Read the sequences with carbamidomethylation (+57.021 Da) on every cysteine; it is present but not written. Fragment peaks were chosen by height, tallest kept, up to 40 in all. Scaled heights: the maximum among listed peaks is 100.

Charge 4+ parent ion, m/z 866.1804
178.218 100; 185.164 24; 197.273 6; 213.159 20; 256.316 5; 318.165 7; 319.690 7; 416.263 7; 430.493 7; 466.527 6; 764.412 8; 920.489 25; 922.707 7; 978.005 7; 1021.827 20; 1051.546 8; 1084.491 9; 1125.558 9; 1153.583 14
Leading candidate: VLADPSDDTK[GG]GFFDPNTHENLTYLQLLQR [0.90]
Modifications: a diglycine remnant of ubiquitin on K10
Chemical formula: C153H233N41O51
Theoretical neutral mass: 3460.6899 Da
Precursor error: +0.7 ppm
Share of listed intensity explained: 45%
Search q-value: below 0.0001
Annotated peaks: 416.26 [y3]; 764.41 [y12²⁺]; 920.49 [y15²⁺]; 978.01 [y16²⁺]; 1051.55 [y17²⁺]; 1153.58 [y19²⁺]; 1021.83 [y25³⁺]; 213.16 [b2]; 185.16 [a2]

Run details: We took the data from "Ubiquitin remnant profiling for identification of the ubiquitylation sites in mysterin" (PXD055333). The biological material was derived from Homo sapiens. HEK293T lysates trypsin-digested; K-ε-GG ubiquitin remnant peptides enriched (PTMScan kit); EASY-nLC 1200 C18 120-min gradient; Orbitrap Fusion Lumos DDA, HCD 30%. Experimental condition: strain: HEK293T; material: cells; extract: K-ε-GG ubiquitin remnant peptide enrichment. The proteins had been digested by trypsin. MS instrument: Orbitrap Fusion Lumos | fragmentation: HCD.